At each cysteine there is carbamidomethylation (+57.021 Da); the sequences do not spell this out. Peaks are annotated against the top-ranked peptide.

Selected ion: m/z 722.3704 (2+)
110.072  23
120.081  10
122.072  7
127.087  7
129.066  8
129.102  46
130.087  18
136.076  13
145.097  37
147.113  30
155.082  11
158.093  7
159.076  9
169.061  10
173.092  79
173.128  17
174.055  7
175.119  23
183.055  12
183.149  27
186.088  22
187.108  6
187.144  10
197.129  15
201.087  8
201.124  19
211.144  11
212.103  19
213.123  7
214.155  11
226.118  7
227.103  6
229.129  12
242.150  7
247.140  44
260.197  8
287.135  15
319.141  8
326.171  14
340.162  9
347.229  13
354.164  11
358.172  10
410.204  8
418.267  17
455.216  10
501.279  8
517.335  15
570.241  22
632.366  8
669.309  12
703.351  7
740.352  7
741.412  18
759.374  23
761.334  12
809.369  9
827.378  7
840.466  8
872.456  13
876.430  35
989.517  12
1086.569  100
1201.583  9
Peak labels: y1+ +K = 147.113 | y2+ +I = 260.197 | y3+ +S = 347.229 | y4+ +A = 418.267 | y5+ +V = 517.335 | y6+ +D = 632.366 | y8+ +DE = 876.430 | y9+ +I = 989.517 | y10+ +P = 1086.569 | b2+ +AT = 173.092 | b4+ +GQ = 358.172 | y1-H2O+ = 129.102 | y1-NH3+ = 130.087 | b2-H2O+ = 155.082 | b3-H2O+ = 212.103 | b4-H2O+ = 340.162 | a2+ = 145.097 | int TGQ = 287.135 | int PID = 326.171 | int PIDE = 455.216 | int PIDED = 570.241 | int PIDEDV = 669.309
Leading candidate: ATGQPIDEDVASIK
Probability: 99%
Molecular formula: C61H102N16O24; Share of listed intensity explained: 51%; Bonds covered: 10 of 13; Observed mass: 1442.726 Da; Residues whose order the peaks leave open: A1-T2, G3-Q4, D7-E8

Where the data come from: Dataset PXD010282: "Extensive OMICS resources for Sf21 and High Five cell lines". Organisms in this study: Spodoptera frugiperda and Trichoplusia ni. Sample conditions: strain: Sf21; material: cells; extract: tryptic peptides, high pH reversed-phase prefractionated; method: MaxQuant Andromeda peak list, HCD FTMS. The protease here was trypsin. Peaks come from MaxQuant's processed lists, in which most multiply charged fragments are given as 1+.